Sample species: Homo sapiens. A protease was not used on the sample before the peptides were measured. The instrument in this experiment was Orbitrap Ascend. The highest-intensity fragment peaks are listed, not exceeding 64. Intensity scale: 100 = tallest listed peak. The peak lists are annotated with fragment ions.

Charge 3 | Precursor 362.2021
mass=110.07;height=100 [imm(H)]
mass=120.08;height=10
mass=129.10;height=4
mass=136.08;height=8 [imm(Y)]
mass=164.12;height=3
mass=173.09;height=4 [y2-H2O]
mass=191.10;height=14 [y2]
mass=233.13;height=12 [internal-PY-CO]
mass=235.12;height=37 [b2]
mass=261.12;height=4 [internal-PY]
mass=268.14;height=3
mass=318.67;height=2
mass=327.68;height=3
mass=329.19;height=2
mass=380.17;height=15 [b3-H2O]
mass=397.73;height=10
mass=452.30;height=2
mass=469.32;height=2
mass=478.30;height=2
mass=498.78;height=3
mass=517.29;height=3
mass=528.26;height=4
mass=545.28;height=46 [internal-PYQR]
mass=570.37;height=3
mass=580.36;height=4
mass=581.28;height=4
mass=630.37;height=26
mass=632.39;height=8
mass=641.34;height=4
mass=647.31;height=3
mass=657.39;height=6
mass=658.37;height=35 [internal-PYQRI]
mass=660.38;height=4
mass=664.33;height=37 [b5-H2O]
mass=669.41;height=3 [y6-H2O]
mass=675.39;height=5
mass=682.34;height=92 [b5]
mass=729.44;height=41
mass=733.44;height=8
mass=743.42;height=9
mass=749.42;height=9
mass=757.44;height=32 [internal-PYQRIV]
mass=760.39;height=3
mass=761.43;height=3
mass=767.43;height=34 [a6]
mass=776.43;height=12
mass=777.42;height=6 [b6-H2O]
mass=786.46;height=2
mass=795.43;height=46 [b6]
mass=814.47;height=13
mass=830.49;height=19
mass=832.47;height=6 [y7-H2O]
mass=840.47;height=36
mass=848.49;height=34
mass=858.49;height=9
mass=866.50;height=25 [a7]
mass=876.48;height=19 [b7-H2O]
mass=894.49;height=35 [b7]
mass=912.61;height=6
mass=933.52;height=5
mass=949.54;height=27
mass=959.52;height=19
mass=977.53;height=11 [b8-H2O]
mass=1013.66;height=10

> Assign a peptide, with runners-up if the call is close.
HPYQRIVTA
Assignment confidence: 0.98
Not ruled out: none close

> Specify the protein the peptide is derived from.
KH domain-containing RNA-binding protein QKI (QKI, Q96PU8), residues 326 to 334.